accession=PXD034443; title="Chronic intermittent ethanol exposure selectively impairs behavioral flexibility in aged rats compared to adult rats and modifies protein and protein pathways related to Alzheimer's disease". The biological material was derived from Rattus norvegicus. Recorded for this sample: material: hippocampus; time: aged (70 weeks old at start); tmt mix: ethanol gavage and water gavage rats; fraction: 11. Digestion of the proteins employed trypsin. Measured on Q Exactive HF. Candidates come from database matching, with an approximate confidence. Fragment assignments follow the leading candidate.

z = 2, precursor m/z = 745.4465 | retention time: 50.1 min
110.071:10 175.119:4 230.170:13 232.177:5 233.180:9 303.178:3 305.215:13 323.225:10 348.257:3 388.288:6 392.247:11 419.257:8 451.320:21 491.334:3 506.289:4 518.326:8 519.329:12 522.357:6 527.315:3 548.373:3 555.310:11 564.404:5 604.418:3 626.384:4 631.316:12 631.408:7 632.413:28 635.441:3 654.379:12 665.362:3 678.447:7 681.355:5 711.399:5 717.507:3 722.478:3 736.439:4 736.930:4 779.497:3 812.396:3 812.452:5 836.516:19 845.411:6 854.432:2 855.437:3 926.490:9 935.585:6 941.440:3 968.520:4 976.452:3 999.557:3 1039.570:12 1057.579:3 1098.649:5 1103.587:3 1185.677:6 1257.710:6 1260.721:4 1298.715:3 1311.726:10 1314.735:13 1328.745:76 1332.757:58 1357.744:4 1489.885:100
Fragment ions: 451.320 y1 | 564.404 y2 | 678.447 y3 | 779.497 y4 | 836.516 y5 | 935.585 y6 | 1098.649 y7 | 392.247 b1 | 555.310 b2 | 654.379 b3 | 711.399 b4 | 812.452 b5 | 926.490 b6 | 1039.570 b7 | 527.315 a2 | 626.384 a3 | 736.439 parent-H2O 2+ | 736.930 parent-NH3 2+ | 1489.885 parent | 305.215 whole tag
Best match: (tmtpro)-SYVGTNLK(tmtpro)
Posterior probability: 99%
Competing matches: -
Modified residues: a TMTpro tag on the N-terminus and a TMTpro tag on K8
Formula: C55[13C]14H114N12[15N]4O19
Explained intensity: 40%
Bond coverage: 7 of 7
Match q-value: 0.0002
Source protein: Golgi brefeldin A resistant guanine nucleotide exchange factor 1 (Gbf1, F1M8X9)
Location: 205-212
Organism: Rattus norvegicus
Order not shown by the fragments: none